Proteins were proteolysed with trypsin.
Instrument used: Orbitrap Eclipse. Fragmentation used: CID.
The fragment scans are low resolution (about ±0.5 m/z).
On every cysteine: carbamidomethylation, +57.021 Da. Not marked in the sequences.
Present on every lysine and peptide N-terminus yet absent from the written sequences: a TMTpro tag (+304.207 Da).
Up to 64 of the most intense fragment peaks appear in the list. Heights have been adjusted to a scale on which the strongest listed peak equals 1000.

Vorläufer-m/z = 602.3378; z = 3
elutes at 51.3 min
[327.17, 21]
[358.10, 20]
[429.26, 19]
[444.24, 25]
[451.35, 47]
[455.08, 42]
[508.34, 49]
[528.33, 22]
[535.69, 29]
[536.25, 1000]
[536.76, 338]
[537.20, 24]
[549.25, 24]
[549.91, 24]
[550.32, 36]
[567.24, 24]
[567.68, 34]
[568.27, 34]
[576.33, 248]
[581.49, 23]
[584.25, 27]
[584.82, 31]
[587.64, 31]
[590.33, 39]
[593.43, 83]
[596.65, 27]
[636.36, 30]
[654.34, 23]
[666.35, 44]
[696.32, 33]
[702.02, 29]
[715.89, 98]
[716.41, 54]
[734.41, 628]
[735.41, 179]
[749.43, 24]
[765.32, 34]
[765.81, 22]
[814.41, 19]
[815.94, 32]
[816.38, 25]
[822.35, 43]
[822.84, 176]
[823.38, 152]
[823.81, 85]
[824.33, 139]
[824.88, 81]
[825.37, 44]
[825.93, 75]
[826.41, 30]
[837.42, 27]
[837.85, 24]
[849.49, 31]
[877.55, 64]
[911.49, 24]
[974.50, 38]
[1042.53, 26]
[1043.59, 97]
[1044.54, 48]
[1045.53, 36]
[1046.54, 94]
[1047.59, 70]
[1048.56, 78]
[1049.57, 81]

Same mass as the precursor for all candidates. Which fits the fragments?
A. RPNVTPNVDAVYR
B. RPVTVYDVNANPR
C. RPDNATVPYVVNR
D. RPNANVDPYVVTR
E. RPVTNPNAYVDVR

D

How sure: 0.99
Peak identities:
b7²⁺ 536.25
b8²⁺ 584.82
b10²⁺ 715.89
y6 734.41
y6 iso1 735.41
y7 849.49